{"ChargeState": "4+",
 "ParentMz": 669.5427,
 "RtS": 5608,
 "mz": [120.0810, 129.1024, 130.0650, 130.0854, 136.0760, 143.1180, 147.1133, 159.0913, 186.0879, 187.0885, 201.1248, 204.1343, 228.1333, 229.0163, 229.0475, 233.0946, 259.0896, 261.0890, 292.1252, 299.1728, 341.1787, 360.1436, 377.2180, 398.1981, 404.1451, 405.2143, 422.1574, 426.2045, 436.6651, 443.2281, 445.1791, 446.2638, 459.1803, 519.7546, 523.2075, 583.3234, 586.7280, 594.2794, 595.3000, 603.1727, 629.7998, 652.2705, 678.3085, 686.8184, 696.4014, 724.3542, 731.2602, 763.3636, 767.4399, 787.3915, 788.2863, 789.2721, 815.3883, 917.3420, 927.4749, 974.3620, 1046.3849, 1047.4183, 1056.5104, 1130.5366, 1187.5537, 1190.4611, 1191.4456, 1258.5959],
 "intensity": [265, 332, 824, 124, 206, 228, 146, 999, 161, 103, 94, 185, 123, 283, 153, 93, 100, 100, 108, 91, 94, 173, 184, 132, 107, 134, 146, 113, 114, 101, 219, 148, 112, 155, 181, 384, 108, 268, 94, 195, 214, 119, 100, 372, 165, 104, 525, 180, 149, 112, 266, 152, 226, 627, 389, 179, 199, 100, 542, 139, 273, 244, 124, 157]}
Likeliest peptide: KPDC(+57.02)DDWESGLNAMEC(+57.02)ALHLE(+57.02)K
P(correct): 45%
Competing matches: KPDC(+57.02)DDWESGLNAMEC(+57.02)ALH(+57.02)LEK [20%]; KPDC(+57.02)DDWESGLNAMEC(+57.02)ALHLEK(+57.02) [5%]; another sequence or form [30%]
Measured neutral mass: 2674.142 Da
Peak identities (top candidate): 129.1024 is y1-H2O | 130.0854 is y1-NH3 | 147.1133 is y1 | 159.0913 is imm W | 186.0879 is internal NA | 228.1333 is internal LN | 233.0946 is internal ME-CO | 261.0890 is internal ME | 299.1728 is internal LNA | 341.1787 is b3 | 446.2638 is y3 | 459.1803 is b7++ | 519.7546 is y8-H2O++ | 583.3234 is y4 | 586.7280 is b10-H2O++ | 594.2794 is y9++ | 603.1727 is internal PDC(+57.02)DD | 629.7998 is y10++ | 652.2705 is b11++ | 678.3085 is y11-NH3++ | 686.8184 is y11++ | 696.4014 is y5 | 731.2602 is b6 | 763.3636 is y13-NH3++ | 767.4399 is y6 | 815.3883 is y14++ | 917.3420 is b7 | 927.4749 is y7 | 1046.3849 is b8 | 1056.5104 is y8 | 1187.5537 is y9 | 1190.4611 is b10 | 1258.5959 is y10

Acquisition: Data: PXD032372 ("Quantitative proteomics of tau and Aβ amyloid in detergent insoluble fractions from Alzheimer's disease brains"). Sample: Homo sapiens. Experimental condition: material: frontal cortex; clinical group: Alzheimer's disease. Digest: trypsin. Precursors were fragmented using HCD; instrument: Orbitrap Eclipse.